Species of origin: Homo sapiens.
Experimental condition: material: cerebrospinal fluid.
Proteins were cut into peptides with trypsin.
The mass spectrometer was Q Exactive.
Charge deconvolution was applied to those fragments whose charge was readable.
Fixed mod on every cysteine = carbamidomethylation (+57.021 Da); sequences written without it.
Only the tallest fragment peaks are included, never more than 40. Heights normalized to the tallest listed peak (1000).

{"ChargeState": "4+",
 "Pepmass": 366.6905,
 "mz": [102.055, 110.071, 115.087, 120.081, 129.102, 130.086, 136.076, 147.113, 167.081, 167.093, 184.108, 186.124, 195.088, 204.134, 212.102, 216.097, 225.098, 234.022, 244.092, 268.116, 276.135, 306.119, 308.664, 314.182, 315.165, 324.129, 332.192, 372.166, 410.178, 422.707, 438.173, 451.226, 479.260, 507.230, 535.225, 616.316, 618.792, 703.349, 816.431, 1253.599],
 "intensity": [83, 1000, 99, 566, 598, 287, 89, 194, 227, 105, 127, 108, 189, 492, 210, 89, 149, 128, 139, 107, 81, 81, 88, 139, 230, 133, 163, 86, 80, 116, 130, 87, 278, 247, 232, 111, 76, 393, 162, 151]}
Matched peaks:
ion	m/z
Imm-H	110.071
y1-H2O	129.102
Imm-F	120.081
y2	204.134
y6	703.349
y1-NH3	130.086
y4	479.260
internal-PNEGH	535.225
y3-NH3	315.165
internal-PN	212.102
y1	147.113
internal-GH	195.088
y3	332.192
y7	816.431
y11	1253.599
internal-SH	225.098
internal-NE	244.092
y3-H2O	314.182
internal-EGH	324.129
internal-NEGH	438.173
internal-PN-CO	184.108
y5	616.316
y2-H2O	186.124
internal-GH-CO	167.093
internal-NE-CO	216.097
y5(2+)	308.664
internal-SHF	372.166
Imm-E	102.055
internal-EGH-H2O	306.119
internal-FQ	276.135
y11-NH3(2+)	618.792
Top hit: IPNEGHISHFQGK (0.99)
Modified residues: none; Elemental formula: C65H98N20O19; Error: +0.8 ppm; Matched intensity: 85%; Backbone bonds with an ion: 8 of 12; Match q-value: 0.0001; Protein: Neural cell adhesion molecule L1-like protein (CHL1, O00533); Species: Homo sapiens; Neutral mass: 1462.733 Da; Order not shown by the fragments: I1-P2, N3-H6